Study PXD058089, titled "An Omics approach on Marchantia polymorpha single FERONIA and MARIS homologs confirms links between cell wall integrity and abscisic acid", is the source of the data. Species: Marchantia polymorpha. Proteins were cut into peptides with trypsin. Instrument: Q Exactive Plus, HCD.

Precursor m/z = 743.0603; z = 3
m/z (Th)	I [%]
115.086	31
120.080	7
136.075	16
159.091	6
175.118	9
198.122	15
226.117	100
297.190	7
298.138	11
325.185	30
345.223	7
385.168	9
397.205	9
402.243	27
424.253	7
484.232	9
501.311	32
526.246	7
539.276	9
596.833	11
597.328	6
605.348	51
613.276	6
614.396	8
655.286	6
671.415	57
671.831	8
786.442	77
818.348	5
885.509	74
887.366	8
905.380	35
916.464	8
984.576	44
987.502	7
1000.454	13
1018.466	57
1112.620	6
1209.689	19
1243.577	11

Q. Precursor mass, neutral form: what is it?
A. Mass (neutral) 2226.159 Da, computed as (m/z − 1.00728) × 3.

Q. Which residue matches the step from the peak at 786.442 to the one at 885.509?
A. They sit 99.067 apart, and that matches valine (V) (residue mass 99.068).

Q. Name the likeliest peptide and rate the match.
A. SPAEVEEYLPQVVDGIVGGIR
ID confidence: very high
Could also be: -

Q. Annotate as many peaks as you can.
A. 226.117 -> int PQ; 786.442 -> y8+; 885.509 -> y9+; 671.415 -> y7+; 1018.466 -> b9+; 605.348 -> y12++; 984.576 -> y10+; 905.380 -> b8+; 501.311 -> y5+; 325.185 -> int PQV; 402.243 -> y4+; 1209.689 -> y12+; 136.075 -> imm Y; 198.122 -> int PQ-CO; 1000.454 -> b9-H2O+; 1243.577 -> b11+; 298.138 -> int PAE; 596.833 -> y12-NH3++; 539.276 -> int PQVVD; 484.232 -> b5+; 385.168 -> b4+; 397.205 -> int PAEV; 175.118 -> y1+; 614.396 -> y6+; 887.366 -> b8-H2O+; 526.246 -> int PAEVE; 345.223 -> y3+; 424.253 -> int PQVV; 613.276 -> b6+; 655.286 -> int PAEVEE